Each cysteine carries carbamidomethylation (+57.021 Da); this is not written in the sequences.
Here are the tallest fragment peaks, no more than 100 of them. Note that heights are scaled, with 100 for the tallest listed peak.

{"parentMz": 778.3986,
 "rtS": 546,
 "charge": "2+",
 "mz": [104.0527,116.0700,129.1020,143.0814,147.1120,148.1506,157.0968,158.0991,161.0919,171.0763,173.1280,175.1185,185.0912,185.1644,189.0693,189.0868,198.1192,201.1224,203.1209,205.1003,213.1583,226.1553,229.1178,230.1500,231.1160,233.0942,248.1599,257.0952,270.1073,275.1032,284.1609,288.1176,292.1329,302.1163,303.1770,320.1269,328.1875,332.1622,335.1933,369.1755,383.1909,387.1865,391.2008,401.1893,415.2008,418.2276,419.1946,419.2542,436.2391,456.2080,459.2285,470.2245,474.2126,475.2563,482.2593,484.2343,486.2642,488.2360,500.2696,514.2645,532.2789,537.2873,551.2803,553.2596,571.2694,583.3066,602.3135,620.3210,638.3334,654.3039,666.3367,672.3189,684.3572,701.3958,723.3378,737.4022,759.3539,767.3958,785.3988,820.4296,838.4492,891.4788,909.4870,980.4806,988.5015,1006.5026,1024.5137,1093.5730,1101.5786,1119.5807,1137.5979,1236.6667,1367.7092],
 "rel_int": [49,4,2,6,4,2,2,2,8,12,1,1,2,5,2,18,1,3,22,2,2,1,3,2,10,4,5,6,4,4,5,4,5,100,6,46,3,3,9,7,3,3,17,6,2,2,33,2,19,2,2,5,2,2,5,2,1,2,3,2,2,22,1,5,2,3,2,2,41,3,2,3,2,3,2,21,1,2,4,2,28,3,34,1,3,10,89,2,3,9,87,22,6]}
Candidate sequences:
#1 STMVIDATVTTTSTK: very high
PTMs: none
Calculated monoisotopic mass: 1554.7811 Da
Share of listed intensity explained: 86%
Bond coverage: 13 of 14
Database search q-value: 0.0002
Annotation:
b3-H2O	302.12
y10	1024.51
y11	1137.60
M immonium	104.05
b3	320.13
y6	638.33
y9	909.49
b4	419.19
y8	838.45
y12	1236.67
y5	537.29
internal-MV-CO	203.12
y7	737.40
y4	436.24
b2	189.09
a4	391.20
b2-H2O	171.08
internal-MV	231.12
y10-H2O	1006.50
y3	335.19
y11-H2O	1119.58
a2	161.09
y13	1367.71
internal-VI-CO	185.16
a3	292.13
y2	248.16
y1	147.11
internal-DAT	288.12
internal-DAT-H2O	270.11
internal-TM	233.09
y9-H2O	891.48
internal-VID	328.19
internal-DATV	387.19
internal-TV	201.12
internal-ID	229.12
internal-TMV	332.16
y1-H2O	129.10
internal-TM-CO	205.10
internal-MVID	459.23
y6-H2O	620.32
internal-VI	213.16
y13 2+	684.36
y4-H2O	418.23
y2-H2O	230.15
b5	532.28
b5-H2O	514.26
internal-TV-CO	173.13

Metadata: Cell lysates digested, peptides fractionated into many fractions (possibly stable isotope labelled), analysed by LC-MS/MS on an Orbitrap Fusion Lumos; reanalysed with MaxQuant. For digestion, trypsin was used. Acquired on Orbitrap Fusion Lumos.